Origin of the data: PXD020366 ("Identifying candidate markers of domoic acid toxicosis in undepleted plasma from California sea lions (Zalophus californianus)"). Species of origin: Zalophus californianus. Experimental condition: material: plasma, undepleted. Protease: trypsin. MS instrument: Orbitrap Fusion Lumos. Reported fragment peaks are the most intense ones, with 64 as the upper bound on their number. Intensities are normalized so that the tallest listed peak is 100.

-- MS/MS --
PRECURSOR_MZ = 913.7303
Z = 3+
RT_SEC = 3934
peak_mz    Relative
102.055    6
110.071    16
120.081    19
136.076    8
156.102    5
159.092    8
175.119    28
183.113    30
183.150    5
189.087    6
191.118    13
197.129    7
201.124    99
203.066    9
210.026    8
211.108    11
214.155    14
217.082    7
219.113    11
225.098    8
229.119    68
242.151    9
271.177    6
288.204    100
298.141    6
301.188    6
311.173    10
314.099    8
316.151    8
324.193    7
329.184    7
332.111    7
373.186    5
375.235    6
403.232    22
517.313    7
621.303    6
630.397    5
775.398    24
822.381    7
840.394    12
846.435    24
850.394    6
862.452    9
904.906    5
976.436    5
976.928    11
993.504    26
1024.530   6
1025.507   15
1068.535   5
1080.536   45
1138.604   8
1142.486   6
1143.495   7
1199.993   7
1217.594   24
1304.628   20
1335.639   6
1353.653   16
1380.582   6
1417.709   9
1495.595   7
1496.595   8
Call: EVIDSEDGSDCGDLSHSFAGSLDDLR
How sure: probable
Runners-up: none in contention
Modifications: none | Elemental formula: C111H171N31O48S | Calculated monoisotopic mass: 2738.1613 Da | Mass error: +2.8 ppm | Explained intensity: 69% | Backbone bonds with an ion: 12 of 25 | Measured neutral mass: 2738.169 Da | Order taken from the database: E1-V2, I3-D7, G8-D13, G20-D23
Peaks accounted for: 102.055 (a1), 110.071 (imm H), 120.081 (imm F), 175.119 (y1), 189.087 (int(SE-CO)), 191.118 (int(FA-CO)), 201.124 (a2), 203.066 (int(DS)), 211.108 (b2-H2O), 217.082 (int(SE)), 219.113 (int(FA)), 225.098 (int(SH)), 229.119 (b2), 271.177 (y2-NH3), 288.204 (y2), 298.141 (int(IDS-H2O)), 314.099 (int(DSE-H2O)), 316.151 (int(IDS)), 324.193 (b3-H2O), 329.184 (int(AGSL)), 332.111 (int(DSE)), 403.232 (y3), 775.398 (y7), 846.435 (y8), 976.436 (y19++), 993.504 (y9), 1080.536 (y10), 1217.594 (y11), 1304.628 (y12), 1417.709 (y13)